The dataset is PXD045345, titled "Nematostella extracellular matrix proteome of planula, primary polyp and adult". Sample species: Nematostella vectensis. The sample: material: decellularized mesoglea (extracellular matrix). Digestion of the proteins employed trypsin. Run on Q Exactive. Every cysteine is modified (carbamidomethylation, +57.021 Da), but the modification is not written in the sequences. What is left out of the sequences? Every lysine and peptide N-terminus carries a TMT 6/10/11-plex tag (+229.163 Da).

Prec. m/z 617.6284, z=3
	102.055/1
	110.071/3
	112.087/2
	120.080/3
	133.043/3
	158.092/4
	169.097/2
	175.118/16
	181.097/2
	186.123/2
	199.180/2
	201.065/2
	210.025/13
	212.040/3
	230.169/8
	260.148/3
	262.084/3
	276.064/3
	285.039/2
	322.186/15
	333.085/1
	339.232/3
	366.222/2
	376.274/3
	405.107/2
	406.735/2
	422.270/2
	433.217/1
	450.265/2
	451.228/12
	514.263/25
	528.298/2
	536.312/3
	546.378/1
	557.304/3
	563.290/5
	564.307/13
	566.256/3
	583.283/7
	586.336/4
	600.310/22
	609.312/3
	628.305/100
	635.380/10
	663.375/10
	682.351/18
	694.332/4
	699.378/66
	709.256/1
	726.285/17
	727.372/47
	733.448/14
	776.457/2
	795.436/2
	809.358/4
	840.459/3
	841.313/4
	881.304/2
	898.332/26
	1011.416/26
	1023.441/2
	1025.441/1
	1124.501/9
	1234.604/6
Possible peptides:
1. HM[Oxidation]NVILGDCDEFR (99%)
Mods: oxidation on M2 | Calculated mass: 1849.8654 Da | Mass error: -1.1 ppm | Bonds covered: 11 of 12 | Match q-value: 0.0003 | Protein: Small nuclear ribonucleoprotein-associated protein (NEMVEDRAFT_v1g176237, A7T1G2) | Position in protein: 38-50 | Measured neutral mass: 1849.863 Da | Order not fixed by the main ion series: H1-M2
Assigned peaks:
	102.055/1 [immonium E]
	110.071/3 [immonium H]
	112.087/2 [immonium R-NH3]
	120.080/3 [immonium F]
	133.043/3 [immonium C(cam)]
	158.092/4 [y(1)-NH3]
	169.097/2 [n/a]
	175.118/16 [y(1)]
	181.097/2 [n/a]
	186.123/2 [n/a]
	199.180/2 [n/a]
	201.065/2 [n/a]
	210.025/13 [n/a]
	212.040/3 [n/a]
	230.169/8 [whole tag]
	260.148/3 [n/a]
	262.084/3 [M[Oxidation]N internal]
	276.064/3 [DC internal]
	285.039/2 [n/a]
	322.186/15 [y(2)]
	333.085/1 [GDC internal]
	339.232/3 [a(1)]
	366.222/2 [n/a]
	376.274/3 [n/a]
	405.107/2 [CDE internal]
	406.735/2 [n/a]
	422.270/2 [n/a]
	433.217/1 [y(3)-H2O]
	450.265/2 [b(2)-CH4SO]
	451.228/12 [y(3)]
	514.263/25 [b(2)]
	528.298/2 [n/a]
	536.312/3 [n/a]
	546.378/1 [n/a]
	557.304/3 [n/a]
	563.290/5 [n/a]
	564.307/13 [b(3)-CH4SO]
	566.256/3 [y(4)]
	583.283/7 [n/a]
	586.336/4 [n/a]
	600.310/22 [a(3)]
	609.312/3 [n/a]
	628.305/100 [b(3)]
	635.380/10 [n/a]
	663.375/10 [b(4)-CH4SO]
	682.351/18 [n/a]
	694.332/4 [n/a]
	699.378/66 [a(4)]
	709.256/1 [y(5)-NH3]
	726.285/17 [y(5)]
	727.372/47 [b(4)]
	733.448/14 [n/a]
	776.457/2 [b(5)-CH4SO]
	795.436/2 [n/a]
	809.358/4 [n/a]
	840.459/3 [b(5)]
	841.313/4 [y(6)]
	881.304/2 [y(7)-NH3]
	898.332/26 [y(7)]
	1011.416/26 [y(8)]
	1023.441/2 [n/a]
	1025.441/1 [n/a]
	1124.501/9 [y(9)]
	1234.604/6 [n/a]